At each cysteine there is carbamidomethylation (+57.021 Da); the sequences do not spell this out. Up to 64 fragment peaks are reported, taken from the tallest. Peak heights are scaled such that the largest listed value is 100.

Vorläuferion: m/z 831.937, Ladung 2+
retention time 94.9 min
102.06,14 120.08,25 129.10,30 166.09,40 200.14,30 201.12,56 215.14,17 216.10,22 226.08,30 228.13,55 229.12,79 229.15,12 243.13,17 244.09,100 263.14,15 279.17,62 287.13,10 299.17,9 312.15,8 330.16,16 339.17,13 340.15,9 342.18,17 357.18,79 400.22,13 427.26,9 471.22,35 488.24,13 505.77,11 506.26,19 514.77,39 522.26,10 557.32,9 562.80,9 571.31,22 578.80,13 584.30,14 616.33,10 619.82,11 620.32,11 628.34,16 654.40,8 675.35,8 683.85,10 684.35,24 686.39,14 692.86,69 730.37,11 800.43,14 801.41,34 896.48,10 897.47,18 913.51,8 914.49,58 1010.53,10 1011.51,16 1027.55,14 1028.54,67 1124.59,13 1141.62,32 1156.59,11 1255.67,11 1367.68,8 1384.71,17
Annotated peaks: 102.06 -> imm E | 120.08 -> imm F | 166.09 -> y1 | 200.14 -> internal AK | 201.12 -> a2 | 215.14 -> internal EL-CO | 216.10 -> internal NE-CO | 226.08 -> internal NE-H2O | 228.13 -> internal IN | 229.12 -> b2 | 243.13 -> internal EL | 244.09 -> internal NE | 279.17 -> y2 | 299.17 -> internal NAI | 312.15 -> b3-H2O | 330.16 -> b3 | 342.18 -> internal NIN | 357.18 -> b7-NH3++ | 427.26 -> internal KNAI | 471.22 -> internal NINE | 488.24 -> b5 | 505.77 -> b10-H2O++ | 506.26 -> b10-NH3++ | 514.77 -> b10++ | 522.26 -> y4 | 562.80 -> b11-NH3++ | 571.31 -> b11++ | 616.33 -> b6 | 619.82 -> b12-NH3++ | 620.32 -> b12-NH3++ isotope | 628.34 -> b12++ | 683.85 -> b13-H2O++ | 684.35 -> b13-NH3++ | 692.86 -> b13++ | 730.37 -> b7 | 801.41 -> b8 | 896.48 -> b9-H2O | 897.47 -> b9-NH3 | 914.49 -> b9 | 1010.53 -> b10-H2O | 1011.51 -> b10-NH3 | 1028.54 -> b10 | 1124.59 -> b11-NH3 | 1141.62 -> b11 | 1255.67 -> b12 | 1367.68 -> b13-NH3 | 1384.71 -> b13
Leading candidate: VETSAKNAININELF
P(correct): 0.99
Mods: none | Monoisotopic mass: 1661.8625 Da | Precursor neutral mass: 1661.859 Da | Stretches of unproven order: V1-E2, S4-A5

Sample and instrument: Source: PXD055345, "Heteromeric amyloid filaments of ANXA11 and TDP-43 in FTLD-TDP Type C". This sample is of Homo sapiens origin. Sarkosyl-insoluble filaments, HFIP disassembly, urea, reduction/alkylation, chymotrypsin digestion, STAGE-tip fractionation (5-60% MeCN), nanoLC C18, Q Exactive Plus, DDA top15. Conditions of this sample: material: prefrontal cortex, sarkosyl-insoluble filament extract; clinical group: FTLD-TDP type C; extract: sarkosyl-insoluble, chymotrypsin digest; fraction: 4. Digest: chymotrypsin. Tandem mass spectra were obtained on Q Exactive Plus by means of HCD fragmentation.